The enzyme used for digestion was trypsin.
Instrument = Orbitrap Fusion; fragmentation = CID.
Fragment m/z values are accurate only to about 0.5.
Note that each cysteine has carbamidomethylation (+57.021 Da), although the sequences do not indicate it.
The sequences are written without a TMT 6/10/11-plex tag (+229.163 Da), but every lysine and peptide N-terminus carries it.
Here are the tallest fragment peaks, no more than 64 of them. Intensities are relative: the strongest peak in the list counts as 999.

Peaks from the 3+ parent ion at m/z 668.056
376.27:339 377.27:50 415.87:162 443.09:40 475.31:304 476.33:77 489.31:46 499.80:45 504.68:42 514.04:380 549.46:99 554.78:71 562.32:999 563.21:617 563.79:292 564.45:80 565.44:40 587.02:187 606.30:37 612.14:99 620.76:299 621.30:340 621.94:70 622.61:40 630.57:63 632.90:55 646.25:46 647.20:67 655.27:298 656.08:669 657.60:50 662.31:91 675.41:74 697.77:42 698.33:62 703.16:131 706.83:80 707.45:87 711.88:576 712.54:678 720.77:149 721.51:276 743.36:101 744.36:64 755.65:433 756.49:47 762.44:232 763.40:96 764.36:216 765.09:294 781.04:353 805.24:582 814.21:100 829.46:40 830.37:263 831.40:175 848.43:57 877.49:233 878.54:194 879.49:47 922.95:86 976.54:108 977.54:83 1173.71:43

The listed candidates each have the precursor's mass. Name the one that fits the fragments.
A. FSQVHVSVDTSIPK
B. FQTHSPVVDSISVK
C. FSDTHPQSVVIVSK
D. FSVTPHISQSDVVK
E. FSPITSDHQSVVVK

Answer: B
In terms of matched b and y ions, the counts are 5 for A, 19 for B, 9 for C, 10 for D and 8 for E.

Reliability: 99%
Peak annotations: y1 = 376.27; b5++ = 415.87; y2 = 475.31; y2 isotope = 476.33; b7++ = 514.04; y3 = 562.32; b8++ = 563.79; y9++ = 587.02; b3 = 606.30; b9++ = 621.30; y10++ = 630.57; b10-H2O++ = 655.27; prec-H2O+++ = 662.31; y4 = 675.41; b11-H2O++ = 711.88; b11++ = 720.77; b4 = 743.36; y5 = 762.44; y5 isotope = 763.40; b12++ = 764.36; b13++ = 814.21; b5 = 830.37; b5 isotope = 831.40; y6 = 877.49; y7 = 976.54; y7 isotope = 977.54